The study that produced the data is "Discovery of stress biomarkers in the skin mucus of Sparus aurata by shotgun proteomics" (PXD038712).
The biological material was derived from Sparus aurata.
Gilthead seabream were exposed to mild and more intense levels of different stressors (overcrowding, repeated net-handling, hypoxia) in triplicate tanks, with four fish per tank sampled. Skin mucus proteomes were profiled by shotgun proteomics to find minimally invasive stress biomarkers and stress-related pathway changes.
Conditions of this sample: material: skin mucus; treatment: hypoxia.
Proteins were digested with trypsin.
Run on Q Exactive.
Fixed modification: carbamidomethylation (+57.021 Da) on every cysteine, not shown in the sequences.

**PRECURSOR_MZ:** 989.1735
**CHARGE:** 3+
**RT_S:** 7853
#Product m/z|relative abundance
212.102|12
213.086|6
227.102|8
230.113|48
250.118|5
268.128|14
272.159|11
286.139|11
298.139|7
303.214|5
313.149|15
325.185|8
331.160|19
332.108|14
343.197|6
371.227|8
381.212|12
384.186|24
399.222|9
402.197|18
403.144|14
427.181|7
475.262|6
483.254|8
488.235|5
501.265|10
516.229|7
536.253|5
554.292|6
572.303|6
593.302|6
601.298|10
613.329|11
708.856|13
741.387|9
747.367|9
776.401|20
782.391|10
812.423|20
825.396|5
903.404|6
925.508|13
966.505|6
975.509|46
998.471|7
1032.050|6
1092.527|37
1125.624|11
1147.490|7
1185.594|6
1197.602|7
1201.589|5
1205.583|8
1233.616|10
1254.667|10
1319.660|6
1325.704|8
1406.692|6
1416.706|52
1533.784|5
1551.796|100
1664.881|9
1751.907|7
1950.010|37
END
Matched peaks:
613.329: y5
741.387: y6 +Q
812.423: y7 +A
925.508: y8 +L
1125.624: y10 +SL
1254.667: y11 +E
1325.704: y12 +A
1551.796: y14 +PE
776.401: y14(2+)
1664.881: y15 +L
1751.907: y16 +S
1950.010: y18 +PT
975.509: y18(2+)
1032.050: y19(2+) +I
1197.602: y22(2+) +SED
230.113: b2 +TQ
331.160: b3 +T
402.197: b4 +A
501.265: b5 +V
572.303: b6 +A
903.404: b9 +SED
1533.784: y14-18
966.505: y18-18(2+)
212.102: b2-18
213.086: b2-17
313.149: b3-18
384.186: b4-18
483.254: b5-18
554.292: b6-18
998.471: b10-18
227.102: internal-PE
268.128: internal-PTS-18
272.159: internal-TAV
286.139: internal-PTS
298.139: internal-PEA
332.108: internal-SED
343.197: internal-TAVA
399.222: internal-IPTS
403.144: internal-ASED
427.181: internal-PEAE
What it could be:
1. TQTAVASEDIPTSLPEAESLLAQHESIK - secure
Mods: none | Molecular formula: C127H209N33O48 | Precursor error: +2.0 ppm | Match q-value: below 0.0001 | Protein match: Spectrin beta chain (SPTBN2, A0A671YL46) | Protein positions: 1084-1111 | Observed mass: 2964.499 Da